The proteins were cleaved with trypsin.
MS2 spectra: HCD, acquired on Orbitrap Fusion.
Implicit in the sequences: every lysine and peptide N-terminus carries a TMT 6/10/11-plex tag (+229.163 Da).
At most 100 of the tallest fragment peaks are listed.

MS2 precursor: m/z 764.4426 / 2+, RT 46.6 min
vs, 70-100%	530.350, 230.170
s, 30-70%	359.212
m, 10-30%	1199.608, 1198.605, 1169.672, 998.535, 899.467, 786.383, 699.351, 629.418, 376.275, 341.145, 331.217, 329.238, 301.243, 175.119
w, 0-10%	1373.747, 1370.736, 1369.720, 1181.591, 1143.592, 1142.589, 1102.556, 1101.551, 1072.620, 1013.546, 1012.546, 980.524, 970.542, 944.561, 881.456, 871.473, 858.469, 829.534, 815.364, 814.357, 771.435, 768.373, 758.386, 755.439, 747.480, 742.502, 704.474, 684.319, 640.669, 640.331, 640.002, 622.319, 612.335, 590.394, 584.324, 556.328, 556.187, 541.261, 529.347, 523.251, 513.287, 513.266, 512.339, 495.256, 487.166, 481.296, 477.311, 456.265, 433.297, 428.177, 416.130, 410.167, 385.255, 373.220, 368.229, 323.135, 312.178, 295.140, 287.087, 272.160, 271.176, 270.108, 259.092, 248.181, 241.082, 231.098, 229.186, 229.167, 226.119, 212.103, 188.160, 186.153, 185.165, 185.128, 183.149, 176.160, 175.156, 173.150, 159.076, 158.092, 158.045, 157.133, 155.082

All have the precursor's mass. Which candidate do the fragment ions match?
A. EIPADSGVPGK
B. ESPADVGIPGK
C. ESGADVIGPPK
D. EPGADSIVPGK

D, peptide EPGADSIVPGK. Tally of matched b and y ions: 8 for A, 6 for B, 3 for C and 17 for D.

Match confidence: high, 99%
Peaks accounted for: y1 (376.275), y2 (433.297), y3 (530.350), y4 (629.418), y5 (742.502), y6 (829.534), y7 (944.561), y9 (1072.620), y10 (1169.672), b1 (359.212), b2 (456.265), b3 (513.287), b4 (584.324), b5 (699.351), b6 (786.383), b7 (899.467), b8 (998.535), y3-H2O (512.339), b6-H2O (768.373), b7-H2O (881.456), b8-H2O (980.524), a1 (331.217), a4 (556.328), a6 (758.386), a7 (871.473), a8 (970.542), precursor-H2O^2 (755.439), internal PG (155.082), internal PGA (226.119), internal PGAD (341.145), internal PGADS (428.177), internal PGADSI (541.261), tag ion (230.170)
Probably mixed in: VPNESGSLEPLR [z=2] - y1 (175.119), y3 (385.255), y7 (771.435), y8 (858.469), b8 (1013.546), y10 (1101.551), b9 (1142.589), y11 (1198.605)